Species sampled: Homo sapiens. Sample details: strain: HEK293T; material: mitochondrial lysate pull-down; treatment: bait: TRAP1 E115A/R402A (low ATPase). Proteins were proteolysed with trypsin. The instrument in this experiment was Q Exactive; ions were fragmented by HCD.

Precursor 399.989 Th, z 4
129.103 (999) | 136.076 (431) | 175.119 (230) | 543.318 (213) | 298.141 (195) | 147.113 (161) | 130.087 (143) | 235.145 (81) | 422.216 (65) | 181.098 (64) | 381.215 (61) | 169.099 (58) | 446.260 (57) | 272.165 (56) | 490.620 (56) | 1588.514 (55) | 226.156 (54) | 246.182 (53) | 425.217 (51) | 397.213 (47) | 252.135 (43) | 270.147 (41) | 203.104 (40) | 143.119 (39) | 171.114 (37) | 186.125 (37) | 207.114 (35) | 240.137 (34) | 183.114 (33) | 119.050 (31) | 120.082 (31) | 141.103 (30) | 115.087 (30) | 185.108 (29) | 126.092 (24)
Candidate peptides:
1) KPTAIKTEGKPAEVK - strong, 90%
Modifications: none
Chemical formula: C71H125N19O22
Calculated mass: 1595.9247 Da
Intensity explained: 58%
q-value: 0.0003
From protein: Microtubule-associated protein 4 (MAP4, P27816)
Position in protein: 833-847
Species: Homo sapiens
Observed mass: 1595.927 Da
Peak labels:
129.103 (999) "y1-H2O" | 136.076 (431) "unknown" | 175.119 (230) "unknown" | 543.318 (213) "y5" | 298.141 (195) "PAE internal" | 147.113 (161) "y1" | 130.087 (143) "y1-NH3" | 235.145 (81) "unknown" | 422.216 (65) "unknown" | 181.098 (64) "unknown" | 381.215 (61) "b4-NH3" | 169.099 (58) "unknown" | 446.260 (57) "y4" | 272.165 (56) "y5²⁺" | 490.620 (56) "unknown" | 1588.514 (55) "unknown" | 226.156 (54) "b2" | 246.182 (53) "y2" | 425.217 (51) "unknown" | 397.213 (47) "PAEV internal" | 252.135 (43) "PTA-H2O internal" | 270.147 (41) "PTA internal" | 203.104 (40) "unknown" | 143.119 (39) "unknown" | 171.114 (37) "unknown" | 186.125 (37) "unknown" | 207.114 (35) "unknown" | 240.137 (34) "unknown" | 183.114 (33) "unknown" | 119.050 (31) "unknown" | 120.082 (31) "unknown" | 141.103 (30) "unknown" | 115.087 (30) "unknown" | 185.108 (29) "unknown" | 126.092 (24) "unknown"